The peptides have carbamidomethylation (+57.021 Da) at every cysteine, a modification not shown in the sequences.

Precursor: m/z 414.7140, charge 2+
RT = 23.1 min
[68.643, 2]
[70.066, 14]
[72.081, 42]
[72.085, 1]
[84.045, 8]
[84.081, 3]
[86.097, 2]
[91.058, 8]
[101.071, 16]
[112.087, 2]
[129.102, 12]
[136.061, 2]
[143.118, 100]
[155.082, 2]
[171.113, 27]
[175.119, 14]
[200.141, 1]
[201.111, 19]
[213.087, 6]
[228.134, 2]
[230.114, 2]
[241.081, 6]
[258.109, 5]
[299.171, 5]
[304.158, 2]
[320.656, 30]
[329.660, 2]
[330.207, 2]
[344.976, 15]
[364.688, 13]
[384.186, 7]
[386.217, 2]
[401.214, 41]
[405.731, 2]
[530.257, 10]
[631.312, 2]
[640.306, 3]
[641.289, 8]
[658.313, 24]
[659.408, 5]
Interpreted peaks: y1 +R = 175.12; y2 +E = 304.16; y3 +P = 401.21; y4 +E = 530.26; y5 +Q = 658.31; y5^2 = 329.66; b2 +AV = 171.11; b3 +Q = 299.17; y3-17 = 384.19; y5-18 = 640.31; y5-17 = 641.29; y5-18^2 = 320.66; a2 = 143.12; int VQ-28 = 200.14; int VQ = 228.13; int QE-28 = 230.11; int QE = 258.11; imm. P = 70.07; imm. V = 72.08; imm. E-18 = 84.05; imm. Q = 101.07; imm. R-17 = 112.09
Putative peptide: AVQEPER
Confidence in the match: 99%
Could also be: none close
Modifications: none
Molecular formula: C34H57N11O13
Calculated monoisotopic mass: 827.4137 Da
Precursor mass error: -0.3 ppm
Explained intensity: 78%
Source protein: PvdL (pvdL, Q9I157)
Residues: 19-25
Taxon: Pseudomonas aeruginosa
Neutral mass: 827.413 Da

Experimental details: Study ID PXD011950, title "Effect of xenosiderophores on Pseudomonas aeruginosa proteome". The sample was prepared from Pseudomonas aeruginosa PAO1. The sample: strain: PAO1; material: cell lysate; medium: iron-starvation medium. Proteins were subjected to digestion with trypsin. Instrument of acquisition: Q Exactive.